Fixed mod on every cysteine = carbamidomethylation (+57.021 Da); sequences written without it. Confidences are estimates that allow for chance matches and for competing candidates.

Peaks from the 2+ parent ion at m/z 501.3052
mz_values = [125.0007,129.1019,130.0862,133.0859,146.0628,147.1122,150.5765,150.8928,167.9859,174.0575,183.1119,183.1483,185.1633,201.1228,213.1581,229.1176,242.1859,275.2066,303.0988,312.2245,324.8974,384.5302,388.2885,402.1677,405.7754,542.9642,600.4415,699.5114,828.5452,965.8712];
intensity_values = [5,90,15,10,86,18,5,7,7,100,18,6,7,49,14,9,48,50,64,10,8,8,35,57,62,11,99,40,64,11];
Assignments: 147.1122 is y1+; 275.2066 is y2+; 388.2885 is y3+; 600.4415 is y5+; 699.5114 is y6+; 828.5452 is y7+; 174.0575 is b1+; 303.0988 is b2+; 402.1677 is b3+; 129.1019 is y1-H2O+; 130.0862 is y1-NH3+; 405.7754 is y7-H2O++; 146.0628 is a1+; 185.1633 is int VL-CO; 201.1228 is int EV-CO; 213.1581 is int VL; 229.1176 is int EV; 242.1859 is int LK; 312.2245 is int VVL
Peptide: [+42.0106]-MEVVLLKK, probability 99%
Modifications: acetylation on the N-terminus
Calculated monoisotopic mass: 1000.5991 Da
Matched intensity: 90%
Bond coverage: 6 of 7
Organism: Homo sapiens
Observed mass: 1000.596 Da

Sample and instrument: The sample analysed here came from Homo sapiens. Precursors were fragmented using HCD.